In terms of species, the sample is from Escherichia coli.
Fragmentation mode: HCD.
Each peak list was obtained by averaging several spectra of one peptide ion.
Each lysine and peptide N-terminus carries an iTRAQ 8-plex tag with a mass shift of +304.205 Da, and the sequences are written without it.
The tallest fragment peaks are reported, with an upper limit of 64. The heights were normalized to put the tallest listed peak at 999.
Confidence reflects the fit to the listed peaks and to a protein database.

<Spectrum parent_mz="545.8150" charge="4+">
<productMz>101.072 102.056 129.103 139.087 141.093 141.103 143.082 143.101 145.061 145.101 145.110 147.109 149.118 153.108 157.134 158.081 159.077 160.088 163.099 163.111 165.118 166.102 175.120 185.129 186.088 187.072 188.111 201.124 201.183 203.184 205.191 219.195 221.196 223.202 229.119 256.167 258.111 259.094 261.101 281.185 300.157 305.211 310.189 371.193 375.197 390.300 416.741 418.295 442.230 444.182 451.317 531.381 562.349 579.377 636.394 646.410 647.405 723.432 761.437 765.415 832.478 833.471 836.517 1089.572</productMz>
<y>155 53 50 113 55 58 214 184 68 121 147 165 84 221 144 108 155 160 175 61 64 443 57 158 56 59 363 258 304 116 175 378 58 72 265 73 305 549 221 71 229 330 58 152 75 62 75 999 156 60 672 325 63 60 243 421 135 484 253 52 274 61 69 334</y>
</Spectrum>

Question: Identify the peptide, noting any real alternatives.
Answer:
1. LLDN[Deamidated]AAADLAAISGQK, 0.99

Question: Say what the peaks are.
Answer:
451.317,y1
579.377,y2
636.394,y3
723.432,y4
836.517,y5
418.295,b1
531.381,b2
646.410,b3
761.437,b4
832.478,b5
1089.572,b8
562.349,y2-NH3
310.189,y3-NH3^2+
390.300,a1
256.167,internal-LAA
258.111,internal-N[Deamidated]AA
300.157,internal-ADL
371.193,internal-AADL
101.072,immonium Q
305.211,cleaved tag
647.405,b3 13C
833.471,b5 13C

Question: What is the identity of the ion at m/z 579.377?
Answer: It is y2 at m/z 579.377: the last 2 residues (QK), charge 1+.

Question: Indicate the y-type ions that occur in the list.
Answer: y1, y2, y3, y4 and y5.

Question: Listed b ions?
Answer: b1, b2, b3, b4, b5 and b8.

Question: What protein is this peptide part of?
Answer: Large ribosomal subunit protein uL5 (rplE, P62399), residues 49 to 64.